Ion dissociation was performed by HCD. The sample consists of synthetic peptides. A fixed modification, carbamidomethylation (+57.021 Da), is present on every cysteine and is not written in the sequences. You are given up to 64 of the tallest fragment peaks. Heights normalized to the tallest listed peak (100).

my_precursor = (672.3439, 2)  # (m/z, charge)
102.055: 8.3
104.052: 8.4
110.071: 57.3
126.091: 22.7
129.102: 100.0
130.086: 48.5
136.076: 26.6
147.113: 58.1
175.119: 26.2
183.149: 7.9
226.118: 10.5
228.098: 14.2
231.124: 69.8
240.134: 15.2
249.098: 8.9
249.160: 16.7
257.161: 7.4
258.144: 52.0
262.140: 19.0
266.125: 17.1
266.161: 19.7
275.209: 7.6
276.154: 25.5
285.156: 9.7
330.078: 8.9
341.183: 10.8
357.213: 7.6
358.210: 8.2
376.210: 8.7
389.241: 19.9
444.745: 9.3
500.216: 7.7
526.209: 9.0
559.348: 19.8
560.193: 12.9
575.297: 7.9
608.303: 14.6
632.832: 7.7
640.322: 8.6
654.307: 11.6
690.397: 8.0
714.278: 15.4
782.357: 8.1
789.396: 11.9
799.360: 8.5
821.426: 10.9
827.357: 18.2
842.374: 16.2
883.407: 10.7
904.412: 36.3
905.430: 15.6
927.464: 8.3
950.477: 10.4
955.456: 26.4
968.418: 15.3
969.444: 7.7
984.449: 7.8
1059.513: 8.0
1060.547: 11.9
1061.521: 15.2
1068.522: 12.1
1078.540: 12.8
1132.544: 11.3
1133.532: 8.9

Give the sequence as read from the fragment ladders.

With m/z 672.3439 and charge 2+, the precursor has a neutral mass of 1342.673 Da.

y series, C-terminal residue first, counted from water plus a proton (19.018):
y1 147.113: +128.095 = K
y2 276.154: +129.041 = E
y3 389.241: +113.087 = L/I
y5 559.348: +170.107 = perhaps A + V, or G + L/I (order unknown)
y6 690.397: +131.049 = M
y7 821.426: +131.029 = M
y8 950.477: +129.051 = E
y9 1078.540: +128.063 = Q
MH+ - last y ion: 265.14 = perhaps H + K (order unknown)

b ions in order from the N-terminus, measured from a proton (1.007):
b2 266.161: +265.154 = perhaps H + K (order unknown)
b? 654.307: +388.146 = residues left unassigned
b? 842.374: +188.067 = perhaps G + M, or S + T (order unknown)
b? 955.456: +113.082 = L/I
b? 1068.522: +113.066 = L/I
Final b -> MH+ less water: 257.15 = perhaps E + K, or R + T (order unknown)

The complement of y 559.348 lies 57.03 from b 842.374: G

What the steps support is [265.154]QEMMGLLEK; they leave the rest open. I and L are not distinguished.

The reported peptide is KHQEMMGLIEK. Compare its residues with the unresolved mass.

265.154: KH, 265.154 by calculation
Calculated mass 1342.674 Da; observed 1342.673 Da.

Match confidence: 99%
Fragment ions:
| m/z | ion |
|---|---|
| 147.113 | y1 |
| 276.154 | y2 |
| 389.241 | y3 |
| 559.348 | y5 |
| 690.397 | y6 |
| 821.426 | y7 |
| 950.477 | y8 |
| 1078.540 | y9 |
| 608.303 | y10^2 |
| 266.161 | b2 |
| 654.307 | b5 |
| 842.374 | b7 |
| 955.456 | b8 |
| 1068.522 | b9 |
| 129.102 | y1-18 |
| 130.086 | y1-17 |
| 258.144 | y2-18 |
| 1061.521 | y9-17 |
| 376.210 | b3-18 |
| 927.464 | a8 |
| 526.209 | int. HQEM |
| 102.055 | immonium E |
| 104.052 | immonium M |
| 110.071 | immonium H |